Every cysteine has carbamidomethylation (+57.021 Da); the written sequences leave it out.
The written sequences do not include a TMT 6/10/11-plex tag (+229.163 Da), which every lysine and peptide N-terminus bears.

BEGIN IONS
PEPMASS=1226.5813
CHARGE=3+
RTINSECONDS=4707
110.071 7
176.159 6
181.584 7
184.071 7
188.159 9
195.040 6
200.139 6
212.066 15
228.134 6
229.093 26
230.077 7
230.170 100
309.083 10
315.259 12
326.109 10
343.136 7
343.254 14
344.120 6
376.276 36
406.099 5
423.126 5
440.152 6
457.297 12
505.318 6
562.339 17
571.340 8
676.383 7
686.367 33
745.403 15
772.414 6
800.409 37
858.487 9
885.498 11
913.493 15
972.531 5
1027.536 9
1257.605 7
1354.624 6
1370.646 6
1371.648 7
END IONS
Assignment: INNDNINNDNINNNNIVNNNNNIS[Phospho]NGEK (secure, 99%)
PTMs: phosphorylation on S24
Elemental formula: C139[13C]8H240N47[15N]2O59P
Monoisotopic mass: 3676.7233 Da
Mass error: -0.3 ppm
Explained intensity: 80%
Bond coverage: 12 of 27
Protein match: Atypical protein kinase, ABC-1 family, putative (PF3D7_1414500, A0A144A1E4)
Protein positions: 600-627
Order taken from the database: N8-N10, I11-S24
Assignments: 376.276 is y1, 505.318 is y2, 562.339 is y3, 676.383 is y4, 343.254 is b1, 457.297 is b2, 571.340 is b3, 686.367 is b4, 800.409 is b5, 913.493 is b6, 1027.536 is b7, 1370.646 is b10, 745.403 is y5-H3PO4, 858.487 is y6-H3PO4, 972.531 is y7-H3PO4, 315.259 is a1, 772.414 is a5, 885.498 is a6, 200.139 is int NI-CO, 228.134 is int NI, 229.093 is int NN, 230.077 is int ND, 343.136 is int NNN, 344.120 is int NND, 230.170 is whole tag, 1371.648 is b10 M+1

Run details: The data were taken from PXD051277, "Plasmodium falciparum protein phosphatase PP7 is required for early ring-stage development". organism=Plasmodium falciparum 3D7. Sample details: strain: 3D7 DiCre PP7-HA:loxP; material: schizonts (saponin-lysed parasite pellet); medium: RPMI 1640 with Albumax II in human erythrocytes; extract: SMOAC phosphopeptide enrichment, basic reversed-phase fractionation; tmt channels: vehicle (DMSO) vs rapamycin-induced PP7 disruption, 5 each; fraction: fraction 4. Digestion was done with trypsin. Instrument used: Orbitrap Eclipse. Fragmentation used: HCD.